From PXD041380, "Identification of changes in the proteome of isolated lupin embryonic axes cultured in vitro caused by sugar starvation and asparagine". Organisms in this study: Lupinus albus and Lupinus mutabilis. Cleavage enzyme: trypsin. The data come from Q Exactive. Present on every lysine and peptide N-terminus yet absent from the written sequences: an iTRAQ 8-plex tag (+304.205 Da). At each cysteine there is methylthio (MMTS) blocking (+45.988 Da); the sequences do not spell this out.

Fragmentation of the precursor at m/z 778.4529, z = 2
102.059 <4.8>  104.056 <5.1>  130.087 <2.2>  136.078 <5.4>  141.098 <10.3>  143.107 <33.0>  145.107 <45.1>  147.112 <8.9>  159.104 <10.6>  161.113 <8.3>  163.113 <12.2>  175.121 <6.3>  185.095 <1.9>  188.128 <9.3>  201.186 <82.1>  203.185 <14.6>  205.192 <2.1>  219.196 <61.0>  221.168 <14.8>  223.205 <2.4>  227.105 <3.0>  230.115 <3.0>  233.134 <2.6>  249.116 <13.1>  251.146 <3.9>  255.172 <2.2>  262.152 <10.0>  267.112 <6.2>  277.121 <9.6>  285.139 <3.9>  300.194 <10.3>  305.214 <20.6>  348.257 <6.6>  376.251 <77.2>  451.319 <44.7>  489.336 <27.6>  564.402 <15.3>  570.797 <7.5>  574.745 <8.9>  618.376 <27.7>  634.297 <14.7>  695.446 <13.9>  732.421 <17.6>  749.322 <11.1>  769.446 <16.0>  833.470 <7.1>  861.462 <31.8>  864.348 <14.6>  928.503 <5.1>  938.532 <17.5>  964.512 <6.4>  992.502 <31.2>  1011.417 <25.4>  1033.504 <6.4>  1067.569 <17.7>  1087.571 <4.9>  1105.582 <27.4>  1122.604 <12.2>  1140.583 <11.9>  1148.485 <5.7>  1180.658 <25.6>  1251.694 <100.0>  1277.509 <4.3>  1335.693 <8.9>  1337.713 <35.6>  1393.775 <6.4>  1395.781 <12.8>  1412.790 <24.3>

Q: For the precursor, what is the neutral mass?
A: From (m/z − 1.00728) × 2 we get 1554.891 Da.

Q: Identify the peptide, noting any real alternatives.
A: {"ALENEMLK": "99%"}

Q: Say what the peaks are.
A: 104.056 = imm M; 305.214 = tag ion; 348.257 = a_1; 376.251 = b_1; 451.319 = y_1; 489.336 = b_2; 564.402 = y_2; 618.376 = b_3; 695.446 = y_3; 732.421 = b_4; 769.446 = parent-18^2; 833.470 = a_5; 861.462 = b_5; 938.532 = y_5; 964.512 = a_6; 992.502 = b_6; 1067.569 = y_6; 1087.571 = b_7-18; 1105.582 = b_7; 1180.658 = y_7

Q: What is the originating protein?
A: Sucrose synthase (Lalb_Chr12g0200341, A0A6A4PM26, Lupinus albus), residues 313 to 320; it is shared, with other genes numbering 3.